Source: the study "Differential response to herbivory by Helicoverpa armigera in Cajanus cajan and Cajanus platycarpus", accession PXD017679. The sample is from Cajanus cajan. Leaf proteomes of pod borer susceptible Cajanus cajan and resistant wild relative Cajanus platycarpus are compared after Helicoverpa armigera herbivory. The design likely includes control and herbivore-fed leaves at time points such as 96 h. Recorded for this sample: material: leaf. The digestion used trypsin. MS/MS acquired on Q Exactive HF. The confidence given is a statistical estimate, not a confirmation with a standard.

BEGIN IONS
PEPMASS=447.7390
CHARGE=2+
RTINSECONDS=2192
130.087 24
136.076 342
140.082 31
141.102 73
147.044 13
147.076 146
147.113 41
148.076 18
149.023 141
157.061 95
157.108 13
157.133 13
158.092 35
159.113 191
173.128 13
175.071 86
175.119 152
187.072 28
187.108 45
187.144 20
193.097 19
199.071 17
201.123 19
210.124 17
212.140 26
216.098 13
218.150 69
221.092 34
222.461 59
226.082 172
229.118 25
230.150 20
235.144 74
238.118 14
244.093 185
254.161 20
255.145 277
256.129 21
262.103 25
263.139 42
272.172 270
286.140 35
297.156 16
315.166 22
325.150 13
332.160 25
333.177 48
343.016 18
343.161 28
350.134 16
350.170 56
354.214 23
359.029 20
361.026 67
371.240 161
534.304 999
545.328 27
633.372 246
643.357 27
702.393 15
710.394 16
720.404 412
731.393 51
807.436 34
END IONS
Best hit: SSSVYVPR
How sure: firm
Bonds covered: 7 of 7
From protein: Lipoxygenase (KK1_021865, A0A151TMH0)
Taxon: Cajanus cajan
Measured neutral mass: 893.463 Da
Stretches of unproven order: none
Fragment annotation:
136.076 Y immonium
147.076 a2
157.061 b2-18
157.108 y1-18
158.092 y1-17
159.113 internal-SV-28
175.071 b2
175.119 y1
187.108 internal-SV
235.144 internal-VY-28
244.093 b3-18
254.161 y2-18
255.145 y2-17
262.103 b3
263.139 internal-VY
272.172 y2
332.160 internal-SVY-18
343.161 b4-18
350.170 internal-SVY
354.214 y3-17
371.240 y3
534.304 y4
633.372 y5
702.393 y6-18
720.404 y6
807.436 y7